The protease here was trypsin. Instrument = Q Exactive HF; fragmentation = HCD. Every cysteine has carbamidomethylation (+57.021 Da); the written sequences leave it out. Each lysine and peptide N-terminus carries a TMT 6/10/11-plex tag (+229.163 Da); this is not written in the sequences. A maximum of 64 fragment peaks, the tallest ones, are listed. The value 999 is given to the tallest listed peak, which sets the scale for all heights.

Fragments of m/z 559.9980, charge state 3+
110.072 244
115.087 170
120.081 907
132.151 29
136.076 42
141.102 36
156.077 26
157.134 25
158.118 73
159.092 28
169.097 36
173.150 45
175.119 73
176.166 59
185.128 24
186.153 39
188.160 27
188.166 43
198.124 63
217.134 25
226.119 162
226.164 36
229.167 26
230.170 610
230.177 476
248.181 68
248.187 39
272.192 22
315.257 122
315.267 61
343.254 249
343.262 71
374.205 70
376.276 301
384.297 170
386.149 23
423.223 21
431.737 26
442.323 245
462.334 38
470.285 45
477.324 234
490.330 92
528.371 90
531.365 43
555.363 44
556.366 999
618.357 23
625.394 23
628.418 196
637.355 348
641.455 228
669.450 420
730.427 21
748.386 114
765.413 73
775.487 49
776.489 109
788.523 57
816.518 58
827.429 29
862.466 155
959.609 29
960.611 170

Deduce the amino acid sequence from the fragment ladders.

Charge 3+ and m/z 559.9980 put the neutral mass of the precursor at 1676.972 Da.

In the y series, reading runs from the C-terminus and begins at water plus a proton (19.018):
y1 376.276: +357.258 = K(+229.16)
y2 477.324: +101.048 = T
y3 637.355: +160.031 = C(+57.02)
y4 765.413: +128.058 = Q
y5 862.466: +97.053 = P
Going from the last y ion to the whole peptide (MH+): 815.51 = residues left unassigned

For the b series, read from the N-terminus and start from a proton (1.007):
b1 343.254: +342.247 = L/I with the terminal +229.16
b2 442.323: +99.069 = V
b3 556.366: +114.043 = N
b4 669.450: +113.084 = L/I
b5 816.518: +147.068 = F

Match = IVNLFPQCTK, mass (calc.) = 1676.969 Da. Caveat: nothing in these steps tells L from I.

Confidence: very strong, 99%
Labelled peaks:
- 376.28: y1
- 477.32: y2
- 637.36: y3
- 765.41: y4
- 862.47: y5
- 431.74: y5^2
- 343.25: b1
- 442.32: b2
- 556.37: b3
- 669.45: b4
- 816.52: b5
- 748.39: y4-17
- 374.21: y4-18^2
- 423.22: y5-17^2
- 315.26: a1
- 528.37: a3
- 641.46: a4
- 788.52: a5
- 198.12: int. PQ-28
- 226.12: int. PQ
- 386.15: int. PQC
- 120.08: imm(F)
- 230.17: whole tag